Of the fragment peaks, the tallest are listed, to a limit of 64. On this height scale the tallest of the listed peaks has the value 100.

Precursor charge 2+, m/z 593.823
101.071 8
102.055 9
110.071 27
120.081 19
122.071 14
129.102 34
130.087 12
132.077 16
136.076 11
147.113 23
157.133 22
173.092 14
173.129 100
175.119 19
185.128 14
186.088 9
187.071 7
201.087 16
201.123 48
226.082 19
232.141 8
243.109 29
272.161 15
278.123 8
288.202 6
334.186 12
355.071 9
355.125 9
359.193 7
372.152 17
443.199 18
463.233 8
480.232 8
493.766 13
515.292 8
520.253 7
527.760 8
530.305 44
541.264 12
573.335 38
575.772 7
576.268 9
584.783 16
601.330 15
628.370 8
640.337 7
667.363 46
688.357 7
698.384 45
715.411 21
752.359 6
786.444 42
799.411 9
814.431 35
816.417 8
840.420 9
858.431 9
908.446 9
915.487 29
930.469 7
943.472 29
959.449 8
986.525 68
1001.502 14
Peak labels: 147.113 (y1) | 359.193 (y3) | 515.292 (y4) | 628.370 (y5) | 715.411 (y6) | 786.444 (y7) | 915.487 (y8) | 986.525 (y9) | 493.766 (y9^2) | 201.123 (b2) | 272.161 (b3) | 129.102 (y1-H2O) | 130.087 (y1-NH3) | 698.384 (y6-NH3) | 541.264 (b6-H2O) | 173.129 (a2) | 102.055 (imm. E)
Putative IDs: {"SIAEASIRPDK": "very strong, 99%"}
Elemental formula: C50H87N15O18 | Share of listed intensity explained: 42% | Bond coverage: 8 of 10 | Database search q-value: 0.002 | Observed mass: 1185.631 Da | Specificity: one end was not made by the enzyme | Stretches of unproven order: S1-I2, P9-D10

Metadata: Sampled organism(s): Dreissena rostriformis bugensis. Recorded for this sample: material: digestive gland. Proteins were cut into peptides with trypsin. Acquisition instrument: Q Exactive HF-X.